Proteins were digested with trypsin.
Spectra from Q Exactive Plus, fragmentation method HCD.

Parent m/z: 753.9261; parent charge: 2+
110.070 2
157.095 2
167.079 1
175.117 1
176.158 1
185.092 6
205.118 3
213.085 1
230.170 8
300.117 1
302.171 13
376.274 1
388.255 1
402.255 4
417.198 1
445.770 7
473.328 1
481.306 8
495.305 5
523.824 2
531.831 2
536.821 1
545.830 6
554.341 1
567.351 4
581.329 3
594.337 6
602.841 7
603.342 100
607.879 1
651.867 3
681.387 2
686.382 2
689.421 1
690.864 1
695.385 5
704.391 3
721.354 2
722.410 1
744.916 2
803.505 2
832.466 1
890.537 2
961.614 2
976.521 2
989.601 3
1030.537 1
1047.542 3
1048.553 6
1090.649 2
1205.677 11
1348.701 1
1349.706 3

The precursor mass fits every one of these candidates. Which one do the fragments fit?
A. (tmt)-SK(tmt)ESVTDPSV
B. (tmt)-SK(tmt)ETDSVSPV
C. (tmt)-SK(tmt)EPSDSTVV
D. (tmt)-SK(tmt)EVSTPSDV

Candidate A.

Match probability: 99%
What each peak is: b(7) 2+ 603.342 | y(3) 302.171 | b(7) 1205.677 | cleaved tag 230.170 | internal-PS 185.092 | b(7)-H2O 2+ 594.337 | b(6) 2+ 545.830 | b(5) 2+ 495.305 | b(9) 2+ 695.385 | y(2) 205.118 | b(8) 2+ 651.867 | b(5) 989.601 | precursor-H2O 2+ 744.916 | a(5) 961.614 | b(4) 890.537 | b(6) 1090.649 | b(3) 803.505 | internal-PS-CO 157.095 | b(9)-H2O 2+ 686.382 | b(6)-H2O 2+ 536.821 | internal-DPS 300.117 | y(4) 417.198 | internal-DP 213.085